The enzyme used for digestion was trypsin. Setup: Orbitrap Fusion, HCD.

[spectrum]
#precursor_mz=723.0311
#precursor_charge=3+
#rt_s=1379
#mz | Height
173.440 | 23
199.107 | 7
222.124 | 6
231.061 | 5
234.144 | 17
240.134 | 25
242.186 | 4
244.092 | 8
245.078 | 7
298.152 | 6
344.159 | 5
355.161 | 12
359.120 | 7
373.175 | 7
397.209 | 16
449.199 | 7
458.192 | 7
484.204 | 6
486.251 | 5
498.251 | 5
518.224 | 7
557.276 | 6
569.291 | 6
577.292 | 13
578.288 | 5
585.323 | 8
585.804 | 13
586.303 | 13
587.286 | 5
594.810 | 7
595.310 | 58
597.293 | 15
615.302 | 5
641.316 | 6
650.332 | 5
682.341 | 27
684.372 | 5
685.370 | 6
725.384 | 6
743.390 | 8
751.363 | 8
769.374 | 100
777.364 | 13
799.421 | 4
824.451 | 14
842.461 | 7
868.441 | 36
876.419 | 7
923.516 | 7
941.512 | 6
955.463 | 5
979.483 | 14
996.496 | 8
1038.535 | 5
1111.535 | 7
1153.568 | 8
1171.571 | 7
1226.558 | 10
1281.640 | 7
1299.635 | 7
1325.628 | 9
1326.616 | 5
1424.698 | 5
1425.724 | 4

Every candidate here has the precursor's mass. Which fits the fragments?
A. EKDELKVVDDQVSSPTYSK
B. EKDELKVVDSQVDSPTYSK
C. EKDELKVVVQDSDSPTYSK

Final answer: A, EKDELKVVDDQVSSPTYSK. b and y ions with a match: 23 for A, 16 for B and 15 for C.

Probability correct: 99%
Assignments: 199.107 [y3²⁺] | 231.061 [DD internal] | 234.144 [y2] | 240.134 [b2-H2O] | 242.186 [LK internal] | 244.092 [DQ internal] | 245.078 [DE internal] | 355.161 [b3-H2O] | 359.120 [DDQ internal] | 373.175 [b3] | 397.209 [y3] | 484.204 [b4-H2O] | 498.251 [y4] | 577.292 [y5-H2O] | 578.288 [y5-NH3] | 586.303 [b10²⁺] | 595.310 [y5] | 597.293 [b5-H2O] | 615.302 [b5] | 641.316 [b11-H2O²⁺] | 650.332 [b11²⁺] | 682.341 [y6] | 725.384 [b6-H2O] | 743.390 [b6] | 751.363 [y7-H2O] | 769.374 [y7] | 824.451 [b7-H2O] | 842.461 [b7] | 868.441 [y8] | 923.516 [b8-H2O] | 941.512 [b8] | 955.463 [y17²⁺] | 979.483 [y9-NH3] | 996.496 [y9] | 1038.535 [b9-H2O] | 1111.535 [y10] | 1153.568 [b10-H2O] | 1171.571 [b10] | 1226.558 [y11] | 1281.640 [b11-H2O] | 1299.635 [b11] | 1325.628 [y12] | 1424.698 [y13]